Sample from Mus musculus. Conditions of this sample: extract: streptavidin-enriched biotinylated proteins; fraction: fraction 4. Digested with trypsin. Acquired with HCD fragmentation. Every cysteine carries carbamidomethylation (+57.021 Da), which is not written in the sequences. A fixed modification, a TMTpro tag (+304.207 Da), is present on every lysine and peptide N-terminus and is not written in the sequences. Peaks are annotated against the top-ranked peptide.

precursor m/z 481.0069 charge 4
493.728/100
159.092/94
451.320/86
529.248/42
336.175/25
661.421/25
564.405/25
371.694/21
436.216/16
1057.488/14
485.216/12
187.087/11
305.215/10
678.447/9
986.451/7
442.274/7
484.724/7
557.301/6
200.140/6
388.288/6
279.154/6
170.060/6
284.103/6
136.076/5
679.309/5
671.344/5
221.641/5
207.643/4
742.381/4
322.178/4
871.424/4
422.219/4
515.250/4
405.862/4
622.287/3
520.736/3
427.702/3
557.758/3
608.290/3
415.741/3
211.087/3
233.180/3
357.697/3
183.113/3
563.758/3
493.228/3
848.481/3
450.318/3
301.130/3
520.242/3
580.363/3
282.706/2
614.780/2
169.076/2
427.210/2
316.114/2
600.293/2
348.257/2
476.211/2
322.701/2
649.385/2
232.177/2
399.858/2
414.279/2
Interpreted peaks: 451.320 (y1 +K), 564.405 (y2 +L), 282.706 (y2²⁺), 678.447 (y3 +N), 442.274 (b1 +H), 221.641 (b1²⁺), 557.301 (b2 +D), 279.154 (b2²⁺), 671.344 (b3 +N), 336.175 (b3²⁺), 742.381 (b4 +A), 371.694 (b4²⁺), 871.424 (b5 +E), 436.216 (b5²⁺), 986.451 (b6 +D), 493.728 (b6²⁺), 1057.488 (b7 +A), 529.248 (b7²⁺), 622.287 (b8²⁺ +W), 679.309 (b9²⁺ +N), 661.421 (y3-NH3), 427.210 (b5-H2O²⁺), 427.702 (b5-NH3²⁺), 484.724 (b6-H2O²⁺), 485.216 (b6-NH3²⁺), 520.242 (b7-H2O²⁺), 520.736 (b7-NH3²⁺), 414.279 (a1), 301.130 (internal WN), 316.114 (internal AED), 159.092 (W immonium), 305.215 (cleaved tag)
Likeliest peptide: HDNAEDAWNLK
Assignment confidence: 0.99
Formula: C72[13C]14H131N19[15N]4O26
Error: -0.1 ppm
Intensity explained: 84%
Source protein: Leucine-rich PPR motif-containing protein, mitochondrial (Lrpprc, Q6PB66)
Species: Mus musculus
Observed mass: 1919.998 Da